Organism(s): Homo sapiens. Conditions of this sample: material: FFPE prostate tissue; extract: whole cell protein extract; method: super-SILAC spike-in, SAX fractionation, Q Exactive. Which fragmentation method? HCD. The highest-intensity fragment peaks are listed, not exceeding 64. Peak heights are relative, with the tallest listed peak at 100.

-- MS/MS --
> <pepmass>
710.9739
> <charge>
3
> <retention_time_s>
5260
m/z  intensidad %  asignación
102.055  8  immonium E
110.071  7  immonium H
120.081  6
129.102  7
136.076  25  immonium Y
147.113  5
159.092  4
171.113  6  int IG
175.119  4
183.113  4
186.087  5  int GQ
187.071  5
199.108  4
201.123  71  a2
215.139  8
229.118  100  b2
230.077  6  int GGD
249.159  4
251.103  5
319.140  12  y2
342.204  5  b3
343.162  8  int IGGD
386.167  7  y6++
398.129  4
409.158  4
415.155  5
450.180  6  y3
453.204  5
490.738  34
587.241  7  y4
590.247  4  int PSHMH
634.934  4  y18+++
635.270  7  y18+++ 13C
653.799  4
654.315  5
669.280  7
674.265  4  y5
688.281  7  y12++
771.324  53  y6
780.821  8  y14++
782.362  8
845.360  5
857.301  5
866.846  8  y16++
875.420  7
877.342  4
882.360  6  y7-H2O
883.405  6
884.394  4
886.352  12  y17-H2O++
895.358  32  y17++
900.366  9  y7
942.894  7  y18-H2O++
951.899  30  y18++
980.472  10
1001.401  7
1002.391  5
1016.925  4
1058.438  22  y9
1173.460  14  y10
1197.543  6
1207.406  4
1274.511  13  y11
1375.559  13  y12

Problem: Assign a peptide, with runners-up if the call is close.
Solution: VEIGGDGQTTDGTEPSHMHY
Certainty: 99%